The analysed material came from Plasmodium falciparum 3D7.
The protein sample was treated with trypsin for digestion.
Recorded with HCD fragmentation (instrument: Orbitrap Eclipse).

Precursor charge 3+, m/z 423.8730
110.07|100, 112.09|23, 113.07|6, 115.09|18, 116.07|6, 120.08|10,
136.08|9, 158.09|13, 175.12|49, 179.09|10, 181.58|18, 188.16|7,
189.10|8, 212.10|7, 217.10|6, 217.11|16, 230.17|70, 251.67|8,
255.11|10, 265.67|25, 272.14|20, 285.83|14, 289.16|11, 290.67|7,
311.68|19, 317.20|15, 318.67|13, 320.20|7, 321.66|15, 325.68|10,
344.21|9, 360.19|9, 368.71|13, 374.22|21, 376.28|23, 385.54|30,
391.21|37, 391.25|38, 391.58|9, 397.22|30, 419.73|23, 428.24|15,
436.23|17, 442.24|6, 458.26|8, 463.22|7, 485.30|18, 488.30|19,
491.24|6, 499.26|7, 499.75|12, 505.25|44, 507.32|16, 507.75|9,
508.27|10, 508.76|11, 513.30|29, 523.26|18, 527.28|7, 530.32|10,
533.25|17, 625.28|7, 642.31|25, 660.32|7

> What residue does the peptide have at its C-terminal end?
Arginine (R)

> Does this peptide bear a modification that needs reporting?
Yes. Modification(s): a TMT 6/10/11-plex tag on the N-terminus and phosphorylation on S5.

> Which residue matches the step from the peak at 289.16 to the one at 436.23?
Gap: 147.07 | Match: phenylalanine (F) | Residue mass: 147.07

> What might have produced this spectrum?
[TMT6plex]-SGRHS[Phospho]FNR (almost certain)

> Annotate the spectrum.
mz,ion
110.07,immonium H
230.17,tag ion
175.12,y1
505.25,y4-98
391.21,precursor-98^3+
513.30,b3-17
642.31,y5-98
265.67,b3^2+
112.09,immonium R-17
374.22,b2
272.14,y2-17
436.23,y3
317.20,b1
321.66,y5-98^2+
368.71,b5-98^2+
158.09,y1-17
289.16,y2
325.68,b4-17^2+
120.08,immonium F
530.32,b3
499.26,b7-98^2+
442.24,b6-98^2+